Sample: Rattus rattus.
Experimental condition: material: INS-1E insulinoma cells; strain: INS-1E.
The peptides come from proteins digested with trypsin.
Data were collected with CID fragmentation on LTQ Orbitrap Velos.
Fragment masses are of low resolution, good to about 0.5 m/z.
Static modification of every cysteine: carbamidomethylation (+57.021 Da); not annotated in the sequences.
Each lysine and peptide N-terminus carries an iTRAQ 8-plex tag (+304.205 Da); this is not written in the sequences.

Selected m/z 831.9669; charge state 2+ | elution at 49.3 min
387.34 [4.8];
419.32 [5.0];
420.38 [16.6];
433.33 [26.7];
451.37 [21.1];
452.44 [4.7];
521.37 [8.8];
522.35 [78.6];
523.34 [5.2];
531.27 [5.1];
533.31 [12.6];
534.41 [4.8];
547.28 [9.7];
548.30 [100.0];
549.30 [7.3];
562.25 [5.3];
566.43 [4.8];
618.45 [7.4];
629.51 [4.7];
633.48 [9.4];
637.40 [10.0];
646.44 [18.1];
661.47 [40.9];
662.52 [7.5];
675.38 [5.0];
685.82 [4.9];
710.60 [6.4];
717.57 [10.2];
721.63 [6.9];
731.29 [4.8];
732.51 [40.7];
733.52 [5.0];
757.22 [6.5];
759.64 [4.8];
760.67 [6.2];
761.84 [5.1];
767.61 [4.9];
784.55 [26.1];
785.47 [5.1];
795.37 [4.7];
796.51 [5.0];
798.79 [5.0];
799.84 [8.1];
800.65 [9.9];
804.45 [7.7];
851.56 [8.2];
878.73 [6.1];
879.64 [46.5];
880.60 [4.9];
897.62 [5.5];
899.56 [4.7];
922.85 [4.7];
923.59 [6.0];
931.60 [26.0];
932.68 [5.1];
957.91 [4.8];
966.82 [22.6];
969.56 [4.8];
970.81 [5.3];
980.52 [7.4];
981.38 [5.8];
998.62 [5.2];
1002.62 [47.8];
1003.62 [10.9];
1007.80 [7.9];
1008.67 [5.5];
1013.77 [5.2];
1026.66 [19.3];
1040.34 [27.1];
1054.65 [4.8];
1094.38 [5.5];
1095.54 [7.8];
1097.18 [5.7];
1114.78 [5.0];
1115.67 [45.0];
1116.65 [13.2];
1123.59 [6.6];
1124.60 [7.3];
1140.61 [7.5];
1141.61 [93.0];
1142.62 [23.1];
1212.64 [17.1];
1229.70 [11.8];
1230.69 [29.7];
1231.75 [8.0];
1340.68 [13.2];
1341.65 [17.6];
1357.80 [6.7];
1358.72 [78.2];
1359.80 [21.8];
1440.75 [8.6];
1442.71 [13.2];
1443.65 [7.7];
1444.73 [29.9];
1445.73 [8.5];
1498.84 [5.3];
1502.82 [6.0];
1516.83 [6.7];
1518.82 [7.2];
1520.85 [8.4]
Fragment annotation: y1 +K = 451.37, y2 +A = 522.35, y3 +D = 637.40, y4 +F = 784.55, y5 +F = 931.60, y6 +A = 1002.62, y7 +I = 1115.67, y8 +D = 1230.69, b1 +Q = 433.33, b2 +D = 548.30, b3 +I = 661.47, b4 +A = 732.51, b5 +F = 879.64, b6 +F = 1026.66, b7 +D = 1141.61, b8 +A = 1212.64, b2-NH3 = 531.27, b7-H2O = 1123.59, b7-NH3 = 1124.60, a3 = 633.48, a5 = 851.56, a6 = 998.62, y1 13C = 452.44, y2 13C = 523.34, b2 13C = 549.30, b3 13C = 662.52, b4 13C = 733.52, y4 13C = 785.47, b5 13C = 880.60, y5 13C = 932.68, y6 13C = 1003.62, y7 13C = 1116.65, b7 13C = 1142.62, y8 13C = 1231.75
ID: QDIAFFDAK
Assignment confidence: confident
Chemical formula: C63[13C]14H119N17[15N]2O21
Calculated monoisotopic mass: 1661.9238 Da
Bonds covered: 8 of 8
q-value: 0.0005
Protein: Mitochondrial potassium channel ATP-binding subunit (Abcb8, Q5RKI8)
Position in protein: 220-228
Neutral mass: 1661.919 Da
Order not shown by the fragments: none